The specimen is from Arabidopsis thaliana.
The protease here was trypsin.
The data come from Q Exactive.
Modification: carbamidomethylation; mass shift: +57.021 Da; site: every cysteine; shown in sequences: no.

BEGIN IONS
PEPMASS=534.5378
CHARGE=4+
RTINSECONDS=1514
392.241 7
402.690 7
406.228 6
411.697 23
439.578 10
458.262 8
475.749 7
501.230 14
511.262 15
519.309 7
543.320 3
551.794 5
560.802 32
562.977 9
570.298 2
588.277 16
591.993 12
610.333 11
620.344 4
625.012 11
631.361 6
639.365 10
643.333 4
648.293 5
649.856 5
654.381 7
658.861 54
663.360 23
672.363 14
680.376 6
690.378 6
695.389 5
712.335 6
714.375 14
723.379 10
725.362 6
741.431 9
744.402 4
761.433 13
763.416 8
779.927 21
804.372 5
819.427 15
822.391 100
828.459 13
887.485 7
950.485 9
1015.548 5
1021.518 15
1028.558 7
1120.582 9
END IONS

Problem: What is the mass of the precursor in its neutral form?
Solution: 2134.122 Da, i.e. (m/z − 1.00728) × 4.

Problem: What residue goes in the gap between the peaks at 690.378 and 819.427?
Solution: Measured gap 129.049 versus residue mass 129.043: a match to glutamate (E).

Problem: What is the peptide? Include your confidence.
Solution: FDVSKLEPVVAKPHSPDNR, probability 0.99

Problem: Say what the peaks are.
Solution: 402.690 y7-H2O++, 411.697 y7++, 439.578 y12+++, 458.262 SKLE internal, 475.749 y8++, 511.262 y9++, 551.794 y10-H2O++, 560.802 y10++, 562.977 y15+++, 588.277 y5, 591.993 y16+++, 610.333 y11++, 625.012 y17+++, 649.856 y12-H2O++, 658.861 y12++, 663.360 y18+++, 672.363 b6-H2O, 690.378 b6, 714.375 y13-H2O++, 723.379 y13++, 779.927 y14++, 804.372 y7-H2O, 819.427 b7, 822.391 y7, 887.485 y16++, 950.485 y8, 1015.548 b9, 1021.518 y9, 1120.582 y10

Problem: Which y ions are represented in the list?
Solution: y5, y7, y8, y9, y10, y11, y12, y13, y14, y15, y16, y17 and y18.

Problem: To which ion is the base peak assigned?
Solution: m/z 822.391 represents y7, namely the last 7 residues (PHSPDNR), charge 1+.